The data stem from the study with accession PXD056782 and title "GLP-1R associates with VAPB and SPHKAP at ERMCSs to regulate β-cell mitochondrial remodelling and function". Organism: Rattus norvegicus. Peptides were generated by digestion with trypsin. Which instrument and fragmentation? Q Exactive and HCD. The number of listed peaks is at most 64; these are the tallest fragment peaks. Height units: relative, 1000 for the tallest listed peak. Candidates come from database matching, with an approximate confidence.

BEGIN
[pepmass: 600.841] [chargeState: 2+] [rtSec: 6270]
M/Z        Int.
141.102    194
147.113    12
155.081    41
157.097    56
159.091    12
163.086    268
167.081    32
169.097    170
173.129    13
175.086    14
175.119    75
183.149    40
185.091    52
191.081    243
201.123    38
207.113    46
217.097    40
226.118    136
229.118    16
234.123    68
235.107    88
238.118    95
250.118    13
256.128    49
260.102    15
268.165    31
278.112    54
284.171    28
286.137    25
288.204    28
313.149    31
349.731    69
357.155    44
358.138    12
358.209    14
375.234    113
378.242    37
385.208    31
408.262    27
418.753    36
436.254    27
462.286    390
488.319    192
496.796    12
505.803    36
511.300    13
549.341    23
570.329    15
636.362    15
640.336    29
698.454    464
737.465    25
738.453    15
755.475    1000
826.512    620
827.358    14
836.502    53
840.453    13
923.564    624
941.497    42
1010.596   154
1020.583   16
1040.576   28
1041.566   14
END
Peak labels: {"175.119": "y1", "288.204": "y2", "375.234": "y3", "488.319": "y4", "698.454": "y6", "349.731": "y6^2", "755.475": "y7", "378.242": "y7^2", "826.512": "y8", "923.564": "y9", "462.286": "y9^2", "1010.596": "y10", "505.803": "y10^2", "191.081": "b1", "278.112": "b2", "358.209": "y3-NH3", "737.465": "y7-H2O", "738.453": "y7-NH3", "496.796": "y10-H2O^2", "260.102": "b2-H2O", "357.155": "b3-H2O", "163.086": "a1", "250.118": "a2", "141.102": "int(PA-CO)", "155.081": "int(GP)", "157.097": "int(SP-CO)", "167.081": "int(SP-H2O)", "169.097": "int(PA)", "173.129": "int(LS-CO)", "185.091": "int(SP)", "201.123": "int(LS)", "226.118": "int(PAG)", "238.118": "int(SPA-H2O)", "256.128": "int(SPA)", "268.165": "int(GPI)", "313.149": "int(SPAG)", "436.254": "int(PAGPI)", "549.341": "int(PAGPIL)"}
Possible sequences:
#1 (+43.01)-FSPAGPILSIR, probable
Modifications: carbamylation on the N-terminus
Molecular formula: C55H89N15O15
Explained intensity: 88%
Bond coverage: 9 of 10
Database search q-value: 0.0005
Residues the ladder does not order: P6-I7